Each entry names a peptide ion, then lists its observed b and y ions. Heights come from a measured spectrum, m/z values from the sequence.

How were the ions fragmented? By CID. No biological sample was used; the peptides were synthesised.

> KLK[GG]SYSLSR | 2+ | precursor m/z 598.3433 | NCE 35
175.12 = 8.00 <y1>
231.64 = 3.00 <y4²⁺>
242.19 = 9.00 <b2>
262.15 = 18.01 <y2>
286.18 = 2.00 <b4²⁺>
313.17 = 1.00 <y5²⁺>
356.68 = 11.00 <y6²⁺>
367.71 = 2.00 <b5²⁺>
375.24 = 16.00 <y3>
411.23 = 2.00 <b6²⁺>
462.27 = 35.01 <y4>
467.77 = 7.00 <b7²⁺>
477.75 = 32.01 <y7²⁺>
484.32 = 39.99 <b3>
511.29 = 7.00 <b8²⁺>
534.30 = 77.98 <y8²⁺>
571.36 = 47.00 <b4>
625.33 = 41.99 <y5>
712.36 = 100.00 <y6>
734.42 = 10.00 <b5>
821.45 = 7.00 <b6>
934.54 = 16.00 <b7>
954.50 = 83.01 <y7>
1021.57 = 13.00 <b8>
1067.58 = 52.98 <y8>

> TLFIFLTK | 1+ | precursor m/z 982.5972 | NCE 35
361.24 = 24.13 <y3>
362.21 = 63.77 <b3>
475.29 = 70.70 <b4>
508.31 = 100.00 <y4>
621.40 = 51.71 <y5>
622.36 = 96.53 <b5>
735.44 = 58.64 <b6>
768.47 = 75.88 <y6>
836.49 = 56.88 <b7>
881.55 = 12.07 <y7>

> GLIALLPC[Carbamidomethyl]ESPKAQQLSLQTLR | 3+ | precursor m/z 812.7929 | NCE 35
355.23 = 3.00 <b4>
468.32 = 7.00 <b5>
581.40 = 13.00 <b6>
691.91 = 3.00 <y12²⁺>
717.43 = 2.00 <y6>
735.43 = 1.00 <y13²⁺>
860.48 = 2.00 <b16²⁺>
928.49 = 100.00 <y16²⁺>
985.03 = 25.00 <y17²⁺>
1041.57 = 13.00 <y18²⁺>
1075.09 = 1.00 <b20²⁺>
1077.09 = 11.00 <y19²⁺>
1133.63 = 2.00 <y20²⁺>

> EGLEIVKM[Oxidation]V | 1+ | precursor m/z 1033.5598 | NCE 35
300.16 = 1.19 <b3>
393.22 = 58.35 <y3>
429.20 = 14.28 <b4>
492.29 = 50.00 <y4>
542.28 = 39.28 <b5>
605.37 = 28.56 <y5>
641.35 = 82.13 <b6>
734.41 = 11.90 <y6>
769.45 = 46.44 <b7>
847.50 = 4.76 <y7>
904.52 = 30.96 <y8>
916.48 = 100.00 <b8>